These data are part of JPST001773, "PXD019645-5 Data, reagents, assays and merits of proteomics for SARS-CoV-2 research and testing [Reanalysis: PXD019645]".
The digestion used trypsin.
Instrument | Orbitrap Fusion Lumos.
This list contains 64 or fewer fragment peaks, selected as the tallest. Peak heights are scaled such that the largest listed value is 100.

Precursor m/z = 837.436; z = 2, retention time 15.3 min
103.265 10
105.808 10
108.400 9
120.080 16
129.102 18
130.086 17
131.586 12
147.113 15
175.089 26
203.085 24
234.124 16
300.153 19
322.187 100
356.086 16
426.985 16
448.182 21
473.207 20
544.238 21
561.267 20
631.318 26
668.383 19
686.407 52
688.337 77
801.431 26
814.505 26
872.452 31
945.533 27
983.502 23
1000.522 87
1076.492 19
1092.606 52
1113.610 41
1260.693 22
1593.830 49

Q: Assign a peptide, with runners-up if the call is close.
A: LADNFIQALGPPDFR (confident)

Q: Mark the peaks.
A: 322.187 y2 | 1000.522 y9 | 688.337 y6 | 1113.610 y10 | 872.452 y8 | 801.431 y7 | 631.318 y5 | 983.502 y9-NH3 | 1260.693 y11 | 448.182 int(ADNF) | 544.238 b5-NH3 | 561.267 b5 | 300.153 b3 | 120.080 imm(F)

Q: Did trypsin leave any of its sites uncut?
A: No.

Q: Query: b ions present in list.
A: b3 and b5.

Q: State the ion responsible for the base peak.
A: The peak at m/z 322.187 comes from y2, that is, the last 2 residues (FR), charge 1+.